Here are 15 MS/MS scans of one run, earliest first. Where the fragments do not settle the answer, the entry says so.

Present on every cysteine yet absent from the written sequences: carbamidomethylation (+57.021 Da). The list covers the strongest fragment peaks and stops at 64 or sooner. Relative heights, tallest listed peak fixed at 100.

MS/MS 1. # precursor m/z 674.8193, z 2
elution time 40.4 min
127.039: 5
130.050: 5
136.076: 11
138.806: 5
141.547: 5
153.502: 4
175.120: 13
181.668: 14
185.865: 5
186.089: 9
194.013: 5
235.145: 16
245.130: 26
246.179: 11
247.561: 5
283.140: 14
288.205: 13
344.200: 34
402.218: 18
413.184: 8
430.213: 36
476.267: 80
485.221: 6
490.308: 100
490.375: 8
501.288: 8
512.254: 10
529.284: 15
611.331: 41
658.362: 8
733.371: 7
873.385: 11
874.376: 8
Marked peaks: 175.120 (y1), 476.267 (y4), 733.371 (y7), 873.385 (b8), 245.130 (b2-H2O), 235.145 (a2), 136.076 (immonium Y)
First choice: YVESHAADPGFR [85%]; else another sequence or form [15%]

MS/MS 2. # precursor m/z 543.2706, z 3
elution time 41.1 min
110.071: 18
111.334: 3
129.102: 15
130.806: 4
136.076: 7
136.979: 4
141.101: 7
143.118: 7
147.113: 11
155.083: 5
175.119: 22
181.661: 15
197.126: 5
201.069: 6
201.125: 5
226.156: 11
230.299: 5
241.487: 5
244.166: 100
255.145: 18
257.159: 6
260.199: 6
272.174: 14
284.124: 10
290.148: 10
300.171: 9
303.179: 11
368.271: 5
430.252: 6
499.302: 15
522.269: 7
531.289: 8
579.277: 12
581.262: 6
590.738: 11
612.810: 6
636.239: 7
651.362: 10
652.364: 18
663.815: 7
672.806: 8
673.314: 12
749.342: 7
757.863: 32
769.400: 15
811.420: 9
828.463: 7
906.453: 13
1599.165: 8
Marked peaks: 175.119 (y1), 303.179 (y3), 531.289 (y5), 769.400 (y7), 906.453 (y8), 522.269 (y9^2+), 672.806 (y12^2+), 757.863 (y14^2+), 749.342 (y14-NH3^2+), 143.118 (a2), 110.071 (immonium H)
First choice: IGIDDAHHTHLDAGR [99%]

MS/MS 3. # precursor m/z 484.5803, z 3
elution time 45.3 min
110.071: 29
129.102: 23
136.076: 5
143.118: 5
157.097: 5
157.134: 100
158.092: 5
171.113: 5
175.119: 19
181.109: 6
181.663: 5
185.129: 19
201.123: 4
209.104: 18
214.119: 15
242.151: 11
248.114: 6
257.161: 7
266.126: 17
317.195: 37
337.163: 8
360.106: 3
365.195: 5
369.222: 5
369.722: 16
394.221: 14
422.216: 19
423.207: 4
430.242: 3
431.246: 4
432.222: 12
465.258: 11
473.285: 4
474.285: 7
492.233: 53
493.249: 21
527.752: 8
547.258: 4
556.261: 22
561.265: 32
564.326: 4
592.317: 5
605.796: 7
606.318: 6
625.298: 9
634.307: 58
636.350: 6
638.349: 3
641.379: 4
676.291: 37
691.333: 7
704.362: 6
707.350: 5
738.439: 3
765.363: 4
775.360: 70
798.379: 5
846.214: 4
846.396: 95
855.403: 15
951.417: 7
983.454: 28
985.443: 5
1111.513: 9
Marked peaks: 175.119 (y1), 317.195 (y3), 432.222 (y4), 561.265 (y5), 676.291 (y6), 775.360 (y7), 846.396 (y8), 983.454 (y9), 492.233 (y9^2+), 527.752 (y10^2+), 1111.513 (y11), 556.261 (y11^2+), 605.796 (y12^2+), 634.307 (y13^2+), 423.207 (y13^3+), 185.129 (b2), 242.151 (b3), 158.092 (y1-NH3), 547.258 (y11-H2O^2+), 625.298 (y13-H2O^2+), 157.134 (a2), 129.102 (internal-GV-CO), 143.118 (internal-LG-CO), 157.097 (internal-GV), 171.113 (internal-LG), 181.109 (internal-AH-CO), 209.104 (internal-AH), 214.119 (internal-GVG), 266.126 (internal-GAH), 337.163 (internal-GAHA), 360.106 (internal-DED), 365.195 (internal-VGAH), 110.071 (immonium H)
First choice: ALGVGAHAVDEDAAR [99%]

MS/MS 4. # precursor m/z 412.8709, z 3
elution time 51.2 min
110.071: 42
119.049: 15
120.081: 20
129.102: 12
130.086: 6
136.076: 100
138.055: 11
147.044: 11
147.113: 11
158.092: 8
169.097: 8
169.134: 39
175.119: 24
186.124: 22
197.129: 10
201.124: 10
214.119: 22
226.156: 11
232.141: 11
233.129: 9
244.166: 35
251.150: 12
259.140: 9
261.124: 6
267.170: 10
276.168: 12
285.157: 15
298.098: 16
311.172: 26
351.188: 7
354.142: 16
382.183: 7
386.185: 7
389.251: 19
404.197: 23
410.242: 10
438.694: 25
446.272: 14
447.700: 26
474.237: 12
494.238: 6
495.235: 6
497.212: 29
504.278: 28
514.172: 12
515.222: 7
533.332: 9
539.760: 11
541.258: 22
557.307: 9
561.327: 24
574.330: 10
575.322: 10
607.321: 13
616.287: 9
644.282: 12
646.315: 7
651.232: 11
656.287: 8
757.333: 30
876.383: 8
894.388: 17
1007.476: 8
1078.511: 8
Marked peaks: 175.119 (y1), 276.168 (y2), 389.251 (y3), 504.278 (y4), 575.322 (y5), 515.222 (b4), 158.092 (y1-NH3), 259.140 (y2-NH3), 186.124 (y3-H2O^2+), 557.307 (y5-H2O), 382.183 (b3-H2O), 497.212 (b4-H2O), 644.282 (b5-H2O), 120.081 (immonium F)
First choice: ENRDFADLTR [99%]
Probable co-eluting peptide: YPVNVALHTDHCPK, 4+, precursor 413.46. Ions: 147.113 (y1), 244.166 (y2), 261.124 (b2), 404.197 (y3), 474.237 (b4), 541.258 (y4), 656.287 (y5), 757.333 (y6), 894.388 (y7), 1007.476 (y8), 1078.511 (y9)

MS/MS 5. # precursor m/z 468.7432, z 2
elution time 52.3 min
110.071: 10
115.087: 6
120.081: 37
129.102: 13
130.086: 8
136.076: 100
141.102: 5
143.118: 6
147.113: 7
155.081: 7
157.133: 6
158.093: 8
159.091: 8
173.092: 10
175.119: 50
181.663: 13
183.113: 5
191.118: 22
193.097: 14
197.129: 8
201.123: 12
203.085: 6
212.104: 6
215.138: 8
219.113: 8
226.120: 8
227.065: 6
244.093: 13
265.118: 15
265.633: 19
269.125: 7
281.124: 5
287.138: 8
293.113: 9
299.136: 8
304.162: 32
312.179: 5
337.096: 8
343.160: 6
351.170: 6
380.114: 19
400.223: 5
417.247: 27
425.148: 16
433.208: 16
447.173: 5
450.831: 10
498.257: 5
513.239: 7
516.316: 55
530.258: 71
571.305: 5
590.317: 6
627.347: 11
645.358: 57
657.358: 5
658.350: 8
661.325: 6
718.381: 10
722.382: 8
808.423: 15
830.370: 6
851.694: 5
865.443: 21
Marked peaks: 175.119 (y1), 304.162 (y2), 417.247 (y3), 516.316 (y4), 645.358 (y5), 808.423 (y6), 865.443 (y7), 158.093 (y1-NH3), 287.138 (y2-NH3), 400.223 (y3-NH3), 627.347 (y5-H2O), 265.118 (internal-YE-CO), 293.113 (internal-YE), 136.076 (immonium Y)
First choice: AGYEVLER [99%]

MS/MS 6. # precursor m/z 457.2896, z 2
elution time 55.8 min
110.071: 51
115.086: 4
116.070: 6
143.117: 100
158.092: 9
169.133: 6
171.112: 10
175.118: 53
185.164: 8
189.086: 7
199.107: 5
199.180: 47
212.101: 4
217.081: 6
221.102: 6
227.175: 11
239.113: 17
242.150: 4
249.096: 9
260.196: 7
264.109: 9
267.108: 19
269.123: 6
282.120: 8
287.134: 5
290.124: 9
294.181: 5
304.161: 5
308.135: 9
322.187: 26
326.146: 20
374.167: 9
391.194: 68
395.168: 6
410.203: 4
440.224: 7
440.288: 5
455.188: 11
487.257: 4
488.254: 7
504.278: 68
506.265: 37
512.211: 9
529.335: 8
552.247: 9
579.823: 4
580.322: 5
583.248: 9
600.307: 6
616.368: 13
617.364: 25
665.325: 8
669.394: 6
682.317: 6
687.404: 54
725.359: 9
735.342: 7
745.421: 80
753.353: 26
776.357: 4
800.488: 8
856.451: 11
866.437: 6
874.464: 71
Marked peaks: 260.196 (y2), 529.335 (y5), 616.368 (y6), 687.404 (y7), 800.488 (y8), 227.175 (b2), 440.288 (y4-H2O), 669.394 (y7-H2O), 199.180 (a2)
First choice: IIASAPTLK [90%]
Probable co-eluting peptide: GLSTHEGALLSER, 3+, precursor 457.24. Ions: 171.112 (b2), 175.118 (y1), 304.161 (y2), 391.194 (y3), 504.278 (y4), 617.364 (y5), 682.317 (b7), 745.421 (y7), 753.353 (b8), 866.437 (b9), 874.464 (y8)

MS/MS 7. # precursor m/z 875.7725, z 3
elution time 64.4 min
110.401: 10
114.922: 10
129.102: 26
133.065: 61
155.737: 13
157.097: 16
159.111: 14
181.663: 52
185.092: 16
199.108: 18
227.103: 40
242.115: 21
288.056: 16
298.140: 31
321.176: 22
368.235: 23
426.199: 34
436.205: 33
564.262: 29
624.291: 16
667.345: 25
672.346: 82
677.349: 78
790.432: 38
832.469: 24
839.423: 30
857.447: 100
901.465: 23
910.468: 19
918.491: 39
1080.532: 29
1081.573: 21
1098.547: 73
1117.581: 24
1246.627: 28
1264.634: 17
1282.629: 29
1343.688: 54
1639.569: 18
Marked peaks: 321.176 (y3), 436.205 (y4), 564.262 (y5), 677.349 (y6), 790.432 (y7), 918.491 (y8), 1117.581 (y10), 1246.627 (y11), 1343.688 (y12), 672.346 (y12^2+), 857.447 (b9), 1098.547 (b12), 1282.629 (b14), 129.102 (y1-H2O), 901.465 (y8-NH3), 839.423 (b9-H2O), 1080.532 (b12-H2O), 1264.634 (b14-H2O), 157.097 (internal-SP-CO), 185.092 (internal-SP), 199.108 (internal-PT), 227.103 (internal-PE), 242.115 (internal-SPG), 298.140 (internal-PEA), 426.199 (internal-PEAQ), 667.345 (internal-PEAQQI)
First choice: KPTTASSPSPGSPSPEAQQILQDSSK [90%]

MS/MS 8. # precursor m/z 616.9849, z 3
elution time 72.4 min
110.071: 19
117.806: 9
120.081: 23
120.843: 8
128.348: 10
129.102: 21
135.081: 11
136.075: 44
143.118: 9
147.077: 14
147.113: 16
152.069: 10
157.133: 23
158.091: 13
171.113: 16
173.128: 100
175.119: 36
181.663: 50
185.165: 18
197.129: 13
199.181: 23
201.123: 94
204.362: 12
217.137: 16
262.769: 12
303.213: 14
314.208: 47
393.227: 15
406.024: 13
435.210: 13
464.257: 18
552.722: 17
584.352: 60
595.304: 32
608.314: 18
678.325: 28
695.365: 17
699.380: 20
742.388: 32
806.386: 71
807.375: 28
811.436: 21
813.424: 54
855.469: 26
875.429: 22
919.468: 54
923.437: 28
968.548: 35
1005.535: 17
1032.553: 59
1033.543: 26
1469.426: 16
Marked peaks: 175.119 (y1), 584.352 (y6), 699.380 (y7), 813.424 (y8), 393.227 (b4), 464.257 (b5), 595.304 (b6), 923.437 (b10), 158.091 (y1-NH3), 110.071 (immonium H)
First choice: GHVVAMVGDGINDGPALAR [90%]
Probable co-eluting peptide: TVLIQEM(+15.99)INR, 2+, precursor 616.84. Ions: 201.123 (b2), 314.208 (b3), 678.325 (y5), 806.386 (y6), 919.468 (y7), 1032.553 (y8)

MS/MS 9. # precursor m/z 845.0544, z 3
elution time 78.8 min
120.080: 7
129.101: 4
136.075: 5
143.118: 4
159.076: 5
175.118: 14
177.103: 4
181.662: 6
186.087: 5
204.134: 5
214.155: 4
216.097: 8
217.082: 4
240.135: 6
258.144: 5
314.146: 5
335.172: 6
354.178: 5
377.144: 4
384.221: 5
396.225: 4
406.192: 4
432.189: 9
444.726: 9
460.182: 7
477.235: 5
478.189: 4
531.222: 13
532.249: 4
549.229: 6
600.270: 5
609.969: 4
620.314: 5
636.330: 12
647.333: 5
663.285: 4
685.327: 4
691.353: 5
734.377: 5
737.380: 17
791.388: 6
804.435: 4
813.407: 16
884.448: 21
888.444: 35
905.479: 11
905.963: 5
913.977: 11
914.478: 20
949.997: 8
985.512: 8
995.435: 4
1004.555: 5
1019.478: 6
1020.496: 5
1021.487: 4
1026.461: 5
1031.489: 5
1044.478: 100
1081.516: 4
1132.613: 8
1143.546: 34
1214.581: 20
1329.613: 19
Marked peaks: 204.134 (y2), 477.235 (y5), 647.333 (y7), 734.377 (y8), 791.388 (y9), 888.444 (y10), 444.726 (y10^2+), 1019.478 (y11), 186.087 (b2), 314.146 (b3), 600.270 (b6), 129.101 (y1-H2O)
First choice: NAQSQANADGIIDTDMPGSGLSADGK [90%]

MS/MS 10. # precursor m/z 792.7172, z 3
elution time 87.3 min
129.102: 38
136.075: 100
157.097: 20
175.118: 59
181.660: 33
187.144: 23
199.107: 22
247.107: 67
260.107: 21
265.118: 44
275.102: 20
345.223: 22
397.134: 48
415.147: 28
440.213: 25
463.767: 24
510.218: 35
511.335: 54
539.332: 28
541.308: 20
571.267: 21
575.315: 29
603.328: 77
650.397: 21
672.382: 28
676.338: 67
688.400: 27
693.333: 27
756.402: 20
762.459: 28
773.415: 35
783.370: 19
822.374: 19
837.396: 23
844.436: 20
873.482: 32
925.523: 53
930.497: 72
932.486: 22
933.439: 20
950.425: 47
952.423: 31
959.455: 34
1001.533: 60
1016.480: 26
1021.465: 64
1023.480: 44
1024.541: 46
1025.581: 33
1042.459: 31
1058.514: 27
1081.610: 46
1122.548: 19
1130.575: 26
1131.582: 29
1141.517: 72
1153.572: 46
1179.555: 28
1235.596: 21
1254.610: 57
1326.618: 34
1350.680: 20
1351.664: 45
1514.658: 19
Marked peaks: 175.118 (y1), 603.328 (y5), 837.396 (y7), 1235.596 (y11), 1042.459 (b10), 1141.517 (b11), 571.267 (b11^2+), 1254.610 (b12), 539.332 (y5-CH4SO), 844.436 (y8-CH4SO), 959.455 (y9-CH4SO)
First choice: GISNFHSPSDVIVDASM(+15.99)PAM(+15.99)IR [90%]

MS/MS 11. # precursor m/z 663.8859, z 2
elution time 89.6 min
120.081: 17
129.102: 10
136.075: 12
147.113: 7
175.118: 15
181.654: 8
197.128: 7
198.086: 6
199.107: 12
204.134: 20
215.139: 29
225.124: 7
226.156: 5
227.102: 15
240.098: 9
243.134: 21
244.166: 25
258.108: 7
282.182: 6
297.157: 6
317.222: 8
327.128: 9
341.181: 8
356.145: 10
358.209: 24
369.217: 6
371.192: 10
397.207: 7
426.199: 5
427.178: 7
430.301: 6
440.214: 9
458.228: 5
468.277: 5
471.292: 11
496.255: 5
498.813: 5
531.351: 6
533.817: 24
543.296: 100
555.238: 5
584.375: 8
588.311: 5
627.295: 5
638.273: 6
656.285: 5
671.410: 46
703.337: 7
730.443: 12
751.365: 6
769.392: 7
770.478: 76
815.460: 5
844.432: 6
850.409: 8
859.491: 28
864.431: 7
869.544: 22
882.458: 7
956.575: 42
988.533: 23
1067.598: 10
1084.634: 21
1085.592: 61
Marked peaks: 147.113 (y1), 244.166 (y2), 358.209 (y3), 471.292 (y4), 584.375 (y5), 671.410 (y6), 770.478 (y7), 869.544 (y8), 956.575 (y9), 1084.634 (y10), 243.134 (b2), 371.192 (b3), 458.228 (b4), 129.102 (y1-H2O), 226.156 (y2-H2O), 341.181 (y3-NH3), 533.817 (y10-H2O^2+), 225.124 (b2-H2O), 440.214 (b4-H2O), 215.139 (a2), 240.098 (internal-EQ-H2O), 258.108 (internal-EQ)
First choice: LEQSVVSLLNPK [99%]

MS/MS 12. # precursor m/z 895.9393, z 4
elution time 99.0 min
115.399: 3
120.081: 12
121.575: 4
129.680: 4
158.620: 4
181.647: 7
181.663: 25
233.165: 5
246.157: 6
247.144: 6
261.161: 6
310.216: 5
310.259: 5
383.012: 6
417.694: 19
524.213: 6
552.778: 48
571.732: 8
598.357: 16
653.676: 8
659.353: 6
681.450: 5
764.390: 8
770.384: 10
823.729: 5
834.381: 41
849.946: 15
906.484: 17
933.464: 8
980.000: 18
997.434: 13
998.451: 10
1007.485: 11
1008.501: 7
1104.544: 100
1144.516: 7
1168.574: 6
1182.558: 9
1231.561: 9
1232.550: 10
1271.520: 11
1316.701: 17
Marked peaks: 246.157 (y2), 764.390 (y7), 1007.485 (y10), 1104.544 (y11), 552.778 (y11^2+), 598.357 (b6), 849.946 (b16^2+), 906.484 (b17^2+), 980.000 (b18^2+), 653.676 (b18^3+), 1182.558 (b22^2+), 120.081 (immonium F)
First choice: AALDKVPALNPHQIDDLM(+15.99)MGCGLPGGESGFNIAR [80%]; else AALDKVPALNPHQIDDLMM(+15.99)GCGLPGGESGFNIAR [5%]

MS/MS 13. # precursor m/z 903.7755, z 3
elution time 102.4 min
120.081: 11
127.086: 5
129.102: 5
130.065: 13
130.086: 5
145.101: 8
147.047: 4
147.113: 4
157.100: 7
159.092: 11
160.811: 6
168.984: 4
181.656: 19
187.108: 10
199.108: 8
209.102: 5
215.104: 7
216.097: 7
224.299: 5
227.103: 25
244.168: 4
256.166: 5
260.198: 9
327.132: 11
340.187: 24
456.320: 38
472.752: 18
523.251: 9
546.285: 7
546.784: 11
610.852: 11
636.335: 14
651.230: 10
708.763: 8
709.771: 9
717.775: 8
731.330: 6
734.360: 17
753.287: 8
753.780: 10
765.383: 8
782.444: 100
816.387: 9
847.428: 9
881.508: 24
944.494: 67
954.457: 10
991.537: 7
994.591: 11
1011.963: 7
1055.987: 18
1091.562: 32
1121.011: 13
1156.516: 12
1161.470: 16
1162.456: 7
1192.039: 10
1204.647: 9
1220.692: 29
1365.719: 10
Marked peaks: 147.113 (y1), 260.198 (y2), 456.320 (y4), 782.444 (y7), 881.508 (y8), 994.591 (y9), 1220.692 (y11), 610.852 (y11^2+), 187.108 (b2), 1161.470 (b10), 129.102 (y1-H2O), 130.086 (y1-NH3), 216.097 (internal-AGS), 327.132 (internal-PND), 340.187 (internal-PEI), 523.251 (internal-PNDPV), 636.335 (internal-PNDPVL), 159.092 (immonium W)
First choice: VSWGSNWDDNLAGSPEIVPNDPVLK [90%]

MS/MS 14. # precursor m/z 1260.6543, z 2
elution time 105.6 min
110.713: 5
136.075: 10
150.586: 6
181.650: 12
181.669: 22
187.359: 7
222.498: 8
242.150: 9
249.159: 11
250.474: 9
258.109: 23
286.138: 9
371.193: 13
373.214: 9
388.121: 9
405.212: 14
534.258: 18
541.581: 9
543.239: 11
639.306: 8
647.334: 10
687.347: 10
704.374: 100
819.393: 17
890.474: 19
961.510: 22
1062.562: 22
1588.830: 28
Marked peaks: 890.474 (y8), 961.510 (y9), 1062.562 (y10), 1588.830 (y15), 405.212 (b3), 534.258 (b4), 647.334 (b5), 704.374 (b6), 819.393 (b7), 687.347 (b6-NH3), 249.159 (a2), 242.150 (internal-LQ), 258.109 (internal-QE), 286.138 (internal-LGD), 371.193 (internal-LQE), 136.075 (immonium Y)
First choice: YLQELGDLPTNTLTASVPVGFER [90%]

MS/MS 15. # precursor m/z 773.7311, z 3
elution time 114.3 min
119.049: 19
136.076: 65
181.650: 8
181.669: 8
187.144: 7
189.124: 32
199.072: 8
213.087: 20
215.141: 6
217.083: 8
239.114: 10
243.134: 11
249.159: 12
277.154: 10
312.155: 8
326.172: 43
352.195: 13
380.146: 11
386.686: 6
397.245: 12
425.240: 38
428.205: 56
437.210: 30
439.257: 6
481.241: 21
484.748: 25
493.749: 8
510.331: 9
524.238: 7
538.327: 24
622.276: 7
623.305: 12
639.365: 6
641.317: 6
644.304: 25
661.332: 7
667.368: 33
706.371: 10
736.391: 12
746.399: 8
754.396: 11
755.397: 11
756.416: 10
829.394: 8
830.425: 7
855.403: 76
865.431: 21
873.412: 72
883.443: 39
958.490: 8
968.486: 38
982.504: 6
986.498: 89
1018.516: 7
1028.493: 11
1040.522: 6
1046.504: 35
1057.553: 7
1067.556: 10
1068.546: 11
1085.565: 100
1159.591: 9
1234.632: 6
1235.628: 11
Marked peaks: 189.124 (y2), 1234.632 (y11), 239.114 (b2), 352.195 (b3), 481.241 (b4), 644.304 (b5), 386.686 (b6^2+), 873.412 (b7), 437.210 (b7^2+), 986.498 (b8), 493.749 (b8^2+), 1085.565 (b9), 755.397 (b13^2+), 855.403 (b7-H2O), 428.205 (b7-H2O^2+), 968.486 (b8-H2O), 484.748 (b8-H2O^2+), 1067.556 (b9-H2O), 1068.546 (b9-NH3), 746.399 (b13-H2O^2+), 187.144 (internal-TL-CO), 199.072 (internal-ES-H2O), 213.087 (internal-PD), 215.141 (internal-TL), 217.083 (internal-ES), 243.134 (internal-LE), 249.159 (internal-YL-CO), 277.154 (internal-YL), 312.155 (internal-VPD), 326.172 (internal-PDL), 380.146 (internal-SEY), 425.240 (internal-LVPD), 538.327 (internal-PDLVL), 667.368 (internal-PDLVLE), 136.076 (immonium Y)
First choice: THLEYQTLVPDLVLESEYLG [99%]

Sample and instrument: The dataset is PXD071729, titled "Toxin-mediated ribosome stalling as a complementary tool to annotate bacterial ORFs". The sample under study is from Mycobacterium tuberculosis H37Rv. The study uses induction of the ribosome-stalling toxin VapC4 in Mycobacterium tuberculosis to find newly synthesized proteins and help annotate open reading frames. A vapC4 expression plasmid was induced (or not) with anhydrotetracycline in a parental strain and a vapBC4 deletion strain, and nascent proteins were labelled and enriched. Protein digestion was performed with trypsin. Mass spectrometer used: Orbitrap Eclipse.